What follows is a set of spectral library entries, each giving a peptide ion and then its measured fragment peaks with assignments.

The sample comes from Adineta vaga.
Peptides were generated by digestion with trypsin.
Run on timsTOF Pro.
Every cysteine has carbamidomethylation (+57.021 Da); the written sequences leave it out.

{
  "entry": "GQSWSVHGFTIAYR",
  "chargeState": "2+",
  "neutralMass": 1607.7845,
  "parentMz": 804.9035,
  "ms2": [[209.0918,4],[238.0840,4],[273.1222,10,"b3"],[274.1214,8,"int. SW"],[409.2229,6,"y3"],[423.1987,4],[429.1951,4],[431.2067,6],[441.1907,4,"b4-18"],[482.7566,10,"y8^2+"],[519.3129,5],[522.3083,10,"y4"],[538.2758,5],[546.2330,5,"b5"],[567.2756,4],[575.8045,16,"y10^2+"],[609.2811,9],[610.2698,4],[616.7998,11],[617.3113,5],[623.3533,20,"y5"],[627.2874,4,"b6-18"],[632.3026,4],[632.4030,8],[645.3027,10,"b6"],[668.8448,14,"y11^2+"],[669.3471,15,"y11^2+ 13C"],[673.8333,5],[692.3619,8],[697.3146,6],[703.3266,7],[712.3611,36,"y12^2+"],[712.8922,4],[724.3541,4],[733.8745,5],[752.3239,5],[754.3708,8,"a7"],[760.4503,8],[765.3283,4,"b7-17"],[770.4223,9,"y6"],[776.3858,5,"y13^2+"],[782.3622,17,"b7"],[784.3518,5],[787.3873,12],[795.8931,10,"precursor-18^2+"],[796.3953,27,"precursor-17^2+"],[796.9137,62],[797.4142,100],[807.3874,6],[827.4434,42,"y7"],[839.3829,8,"b8"],[875.4243,7],[897.5209,15],[964.4998,51,"y8"],[976.4697,11],[979.4542,4],[1026.5450,7],[1063.5634,13,"y9"],[1092.5374,4],[1150.5970,16,"y10"],[1162.5455,5],[1254.6608,7],[1363.6810,5],[1384.7091,4]]
}
Match confidence: 99%

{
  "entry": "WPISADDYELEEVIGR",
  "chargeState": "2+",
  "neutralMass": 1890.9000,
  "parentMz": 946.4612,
  "ms2": [[235.1001,5],[243.1094,4],[284.1350,6,"b2"],[286.1556,6],[296.1391,4],[342.1329,4],[345.2263,5,"y3"],[352.2021,5],[397.2262,18,"b3"],[444.2082,4],[445.3013,6],[459.2632,6],[467.2540,5],[484.2551,12,"b4"],[504.2402,4],[528.3077,5],[529.2894,5],[555.2935,18,"b5"],[558.3058,6],[559.2890,6],[573.3335,23,"y5"],[668.2584,5],[671.3250,6],[689.8071,4],[702.3821,12,"y6"],[702.8559,4],[706.8754,5],[720.3947,4],[740.8815,4],[772.3469,6],[779.4022,4],[787.8889,4],[794.3074,5],[796.3520,8],[803.3499,4],[813.4240,5],[815.4534,4,"y7"],[821.6746,5],[832.4680,4],[853.4277,19,"y15^2+"],[853.9229,23,"y15^2+ 13C"],[883.4041,11],[891.9522,4],[911.9647,4],[917.4171,4],[926.4303,5],[928.4692,8],[931.0997,5],[936.9270,6],[937.4517,5,"precursor-18^2+"],[937.9446,24,"precursor-17^2+"],[939.0728,4],[944.4930,12,"y8"],[948.4445,100],[949.0101,5],[971.4415,5],[1058.4650,5],[1059.4697,6],[1060.4758,7],[1107.5653,14,"y9"],[1158.5598,7],[1164.5857,5],[1408.6525,5,"y12"],[1635.7549,4]]
}
Match confidence: 99%

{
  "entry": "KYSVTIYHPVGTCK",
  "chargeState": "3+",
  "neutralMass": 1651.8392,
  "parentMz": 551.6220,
  "ms2": [[258.1443,6,"int. VGT"],[284.1604,7],[301.1302,8,"int. YH"],[307.1441,8,"y2"],[331.1732,13,"y6^2+"],[383.2296,6],[401.1974,6],[418.1976,6],[429.2129,4],[447.2280,7],[465.2116,17,"y4"],[466.1884,5],[485.2740,6],[502.2494,4],[520.4690,5],[530.7736,5],[543.2634,7],[546.2792,13,"y5-18"],[547.2935,6],[564.2786,20,"y5"],[570.3275,5],[574.2732,5],[581.2766,6],[581.2992,7],[637.8386,8,"y11^2+"],[655.3444,5],[661.3333,100,"y6"],[668.3098,4],[672.8518,6],[673.3626,8],[675.3712,6,"b6-17"],[681.3495,10,"y12^2+"],[683.3442,5],[687.3440,14],[692.3981,11,"b6"],[701.3734,8],[744.2925,6],[753.8727,5,"b13^2+"],[761.3049,15],[762.8843,7,"y13^2+"],[780.3843,11,"y7-18"],[785.3456,6],[798.3919,15,"y7"],[801.3707,10],[802.3750,12],[827.4683,7,"a7"],[828.3879,5],[829.3666,11],[838.4470,5,"b7-17"],[855.4664,15,"b7"],[857.3445,6],[871.3977,7],[872.3807,5],[873.4465,5],[874.3914,5],[889.3995,95],[957.4306,15],[961.4528,17,"y8"],[976.4366,6],[993.5160,6],[1002.4815,12],[1060.5211,6],[1161.5774,7],[1162.5640,6]]
}
Match confidence: 99%

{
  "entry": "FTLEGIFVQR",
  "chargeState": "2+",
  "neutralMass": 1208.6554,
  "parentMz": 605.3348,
  "ms2": [[221.1421,4],[231.0998,4],[231.1136,12,"b2-18"],[231.1240,3],[249.1260,7,"b2"],[250.1197,4],[269.1257,3],[286.1583,4],[300.1534,3],[301.1606,3],[302.1556,5],[322.1528,4],[339.1629,4],[344.2009,8,"b3-18"],[350.1786,4],[385.1754,3],[399.2328,3],[401.1313,3],[402.2222,3],[402.2477,5,"y3"],[417.2521,3,"int. GIFV"],[423.0846,3],[438.2101,3],[471.2540,4],[472.2709,5,"y8-18^2+"],[473.2439,5,"b4-18"],[474.2353,3],[486.2822,3],[491.2537,3,"b4"],[496.2682,3],[496.2894,3],[518.3062,3],[532.2691,3],[532.3057,4],[548.2755,7,"b5"],[549.3121,29,"y4"],[550.3308,3],[551.3241,5],[563.2610,3],[567.2945,4],[588.3318,4],[600.3329,3],[617.3229,4],[633.3553,5],[662.3992,5,"y5"],[663.3895,3],[702.4016,3,"y6-17"],[703.4198,3],[704.3755,3],[719.4178,100,"y6"],[719.8965,3],[730.4301,6],[760.4078,4],[830.4274,4],[830.4601,6,"y7-18"],[848.4681,64,"y7"],[851.4723,3],[909.5031,3],[943.5393,3,"y8-18"],[944.5294,3,"y8-17"],[961.5490,67,"y8"],[1044.5939,5,"y9-18"],[1062.5425,3],[1062.5858,5,"y9"]]
}
Match confidence: 99%

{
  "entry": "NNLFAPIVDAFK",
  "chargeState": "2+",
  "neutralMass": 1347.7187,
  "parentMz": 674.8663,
  "ms2": [[212.0653,8,"b2-17"],[213.0729,4],[229.0907,12,"b2"],[286.1395,5,"int. VDA"],[294.1624,7],[308.1222,13],[314.1848,16,"a3"],[325.1517,16,"b3-17"],[325.1906,6],[342.1776,18,"b3"],[365.1845,4],[375.2023,12,"int. NLF"],[417.2359,5],[425.2420,15,"int. PIVD"],[444.2241,11],[473.2508,5],[475.2346,4],[480.2468,17,"y4"],[489.2438,10,"b4"],[498.2345,8],[512.2542,4],[512.2830,6],[523.2532,4],[528.3150,6],[540.3286,4],[567.2945,5],[569.3209,6],[579.3140,14,"y5"],[615.3481,5],[643.3422,8,"int. PIVDAF"],[643.3592,6],[644.3534,12],[661.3514,5],[663.3486,4],[692.3970,6,"y6"],[697.3756,10],[714.3832,9],[789.4479,100,"y7"],[804.3018,6],[810.4905,5],[816.4847,5],[849.5271,5],[860.4873,76,"y8"],[861.5228,7],[862.4518,6],[974.5279,4],[1007.5536,78,"y9"],[1120.6322,7,"y10"],[1120.6503,6],[1121.6266,18],[1192.3092,4],[1232.3185,5],[1264.3340,6],[1269.8435,7],[1270.0848,4],[1305.3521,10],[1305.5985,9],[1305.6157,5],[1305.8530,19],[1308.0941,5],[1346.2794,6],[1355.3434,4],[1366.6017,5],[1596.7227,5]]
}
Match confidence: 99%